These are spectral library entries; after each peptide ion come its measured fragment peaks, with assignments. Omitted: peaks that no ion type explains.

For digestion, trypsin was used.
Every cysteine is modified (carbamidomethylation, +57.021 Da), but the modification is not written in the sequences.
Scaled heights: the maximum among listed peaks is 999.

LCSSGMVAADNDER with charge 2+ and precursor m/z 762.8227
274.117 80 b2
304.157 79 y2
430.163 58 b4-H2O
448.179 30 b4
477.210 31 a5
487.189 34 b5-H2O
505.199 97 b5
533.229 48 y4
617.255 44 y12-H2O^2
626.262 45 y12^2
630.238 34 y5-H2O
636.241 233 b6
648.250 249 y5
719.290 351 y6
753.815 25 prec-H2O^2
790.327 601 y7
806.345 74 b8
877.379 48 b9
889.398 329 y8
1020.440 33 y9
1077.454 99 y10
1164.494 37 y11
1251.526 113 y12
1411.552 181 y13
1524.632 999 prec
Confidence: 99%

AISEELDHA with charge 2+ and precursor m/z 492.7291
227.112 43 y2
342.137 248 y3
400.676 29 y7^2
455.222 48 y4
457.212 61 y8^2
459.201 31 internal ISEE
483.730 26 prec-H2O^2
484.222 91 prec-NH3^2
566.253 81 y5-H2O
584.261 344 y5
695.294 43 y6-H2O
713.301 147 y6
782.326 175 y7-H2O
800.336 999 y7
Confidence: 99%

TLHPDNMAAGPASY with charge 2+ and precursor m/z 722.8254
269.108 153 y2
352.192 90 b3
437.196 205 y4
476.208 179 y5-H2O
494.220 626 y5
504.722 98 b10^2
553.252 184 b11^2
565.259 85 y6
580.261 254 b12-NH3^2
606.752 77 y12-H2O^2
615.776 100 y12^2
623.280 255 b13-H2O^2
632.288 336 b13^2
636.290 99 y7
678.324 92 b6
809.358 184 b7
880.392 629 b8
951.434 422 b9
1008.450 999 b10
1176.536 373 b12
Confidence: 99%